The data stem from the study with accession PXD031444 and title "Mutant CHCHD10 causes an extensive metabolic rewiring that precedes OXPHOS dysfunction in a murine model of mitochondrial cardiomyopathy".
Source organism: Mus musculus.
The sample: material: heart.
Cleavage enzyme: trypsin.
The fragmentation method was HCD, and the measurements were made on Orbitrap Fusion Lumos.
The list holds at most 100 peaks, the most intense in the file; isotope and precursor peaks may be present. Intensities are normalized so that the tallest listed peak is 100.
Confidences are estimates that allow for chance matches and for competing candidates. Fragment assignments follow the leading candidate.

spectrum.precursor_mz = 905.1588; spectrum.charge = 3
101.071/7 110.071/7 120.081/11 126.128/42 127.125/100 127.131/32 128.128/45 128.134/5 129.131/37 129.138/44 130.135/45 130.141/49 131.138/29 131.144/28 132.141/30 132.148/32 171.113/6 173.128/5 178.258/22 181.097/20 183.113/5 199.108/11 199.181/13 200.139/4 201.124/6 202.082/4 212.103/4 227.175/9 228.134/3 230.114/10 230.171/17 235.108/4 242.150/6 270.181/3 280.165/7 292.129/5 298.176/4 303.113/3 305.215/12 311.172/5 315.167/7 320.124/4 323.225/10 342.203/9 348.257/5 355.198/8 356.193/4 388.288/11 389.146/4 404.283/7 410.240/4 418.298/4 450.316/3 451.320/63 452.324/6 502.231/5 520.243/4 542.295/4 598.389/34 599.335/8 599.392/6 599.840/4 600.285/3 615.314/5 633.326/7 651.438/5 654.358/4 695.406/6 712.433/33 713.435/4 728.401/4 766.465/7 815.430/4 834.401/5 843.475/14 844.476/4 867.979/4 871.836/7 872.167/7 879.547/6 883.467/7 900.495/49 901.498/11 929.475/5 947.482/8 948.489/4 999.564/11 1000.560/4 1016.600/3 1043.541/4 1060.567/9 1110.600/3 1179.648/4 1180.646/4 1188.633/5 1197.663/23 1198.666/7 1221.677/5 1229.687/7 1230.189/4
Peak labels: y1 (451.320) | y2 (598.389) | y3 (712.433) | y4 (843.475) | y5 (900.495) | y6 (999.564) | y8 (1197.663) | y8^2 (599.335) | b2 (227.175) | b3 (342.203) | b6 (633.326) | b9 (947.482) | b10 (1060.567) | b11 (1188.633) | y3-NH3 (695.406) | y5-NH3 (883.467) | y7-NH3^2 (542.295) | y8-H2O (1179.648) | y8-NH3 (1180.646) | y9-H2O^2 (654.358) | b6-H2O (615.314) | b7-H2O (728.401) | b8-H2O (815.430) | b9-H2O (929.475) | b10-NH3 (1043.541) | a2 (199.181) | internal PT-CO (171.113) | internal SL-CO (173.128) | internal PT-H2O (181.097) | internal SL-H2O (183.113) | internal PT (199.108) | internal NL-CO (200.139) | internal SL (201.124) | internal SN (202.082) | internal TQ-H2O (212.103) | internal NL (228.134) | internal TQ (230.114) | internal LQ (242.150) | internal PTV-H2O (280.165) | internal FGS (292.129) | internal PTV (298.176) | internal GMN (303.113) | internal LSN (315.167) | internal DFG (320.124) | internal PTVG (355.198) | internal NLQ (356.193) | internal PTVGMN (600.285) | Q immonium (101.071) | F immonium (120.081) | tag ion (305.215) | tag reporter (126.128) | tag reporter (127.125) | tag reporter (127.131) | tag reporter (128.128) | tag reporter (128.134) | tag reporter (129.131) | tag reporter (129.138) | tag reporter (130.135) | tag reporter (130.141) | tag reporter (131.138) | tag reporter (131.144) | tag reporter (132.141) | tag reporter (132.148) | y1 isotope (452.324) | y2 isotope (599.392) | y8^2 isotope (599.840) | y3 isotope (713.435) | y4 isotope (844.476) | y5 isotope (901.498) | b9 isotope (948.489) | y6 isotope (1000.560) | y8 isotope (1198.666)
Assignment: LLDFGSLSNLQVTQPTVGMNFK(+304.21) (confident, 99%)
Modified residues: a TMTpro tag on K22 | Molecular formula: C116[13C]7H198N28[15N]2O36S | Theoretical neutral mass: 2712.4481 Da | Mass error: +2.4 ppm | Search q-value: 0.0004 | Protein match: Small ribosomal subunit protein eS17 (Rps17, P63276) | Residues: 108-129 | Taxon: Mus musculus | Stretches of unproven order: F4-S6, L7-N9, V12-Q14, P15-T16